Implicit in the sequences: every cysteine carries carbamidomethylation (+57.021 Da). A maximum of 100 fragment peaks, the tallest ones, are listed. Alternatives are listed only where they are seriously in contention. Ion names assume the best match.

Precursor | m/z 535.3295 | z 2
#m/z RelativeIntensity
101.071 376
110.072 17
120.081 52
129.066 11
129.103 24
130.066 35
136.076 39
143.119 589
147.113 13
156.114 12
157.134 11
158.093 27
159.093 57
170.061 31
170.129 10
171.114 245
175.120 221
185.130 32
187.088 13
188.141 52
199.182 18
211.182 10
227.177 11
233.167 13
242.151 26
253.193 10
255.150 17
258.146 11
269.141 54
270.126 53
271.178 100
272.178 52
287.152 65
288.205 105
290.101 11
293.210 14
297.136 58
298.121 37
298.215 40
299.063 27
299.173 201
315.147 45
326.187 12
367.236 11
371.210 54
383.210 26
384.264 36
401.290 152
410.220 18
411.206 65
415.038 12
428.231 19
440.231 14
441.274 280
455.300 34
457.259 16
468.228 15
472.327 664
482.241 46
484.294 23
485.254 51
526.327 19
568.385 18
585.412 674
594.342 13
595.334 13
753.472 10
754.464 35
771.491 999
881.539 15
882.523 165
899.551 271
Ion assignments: imm Q = 101.071 | a2 = 143.119 | int(LA-CO) = 157.134 | y1-NH3 = 158.093 | imm W = 159.093 | b2 = 171.114 | y1 = 175.120 | int(LA) = 185.130 | int(LL-CO) = 199.182 | int(LL) = 227.177 | int(LQ) = 242.151 | a3 = 271.178 | int(QW-CO) = 287.152 | y2 = 288.205 | y5++ = 293.210 | int(LLA) = 298.215 | b3 = 299.173 | int(QW) = 315.147 | int(LQW) = 428.231 | y4-NH3 = 455.300 | a4 = 457.259 | b4-NH3 = 468.228 | y4 = 472.327 | int(WLLA) = 484.294 | b4 = 485.254 | p-H2O++ = 526.327 | y5-NH3 = 568.385 | y5 = 585.412 | y6-NH3 = 754.464 | y6 = 771.491 | y7-NH3 = 882.523 | y7 = 899.551
Sequence: GLQWLLALR, likely, 75%
Observed mass: 1068.644 Da

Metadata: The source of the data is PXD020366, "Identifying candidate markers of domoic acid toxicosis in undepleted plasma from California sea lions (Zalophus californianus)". The sample material stems from Zalophus californianus. The sample: material: plasma, undepleted. Enzymatic digestion was performed using trypsin. Analysis was carried out on Orbitrap Fusion Lumos.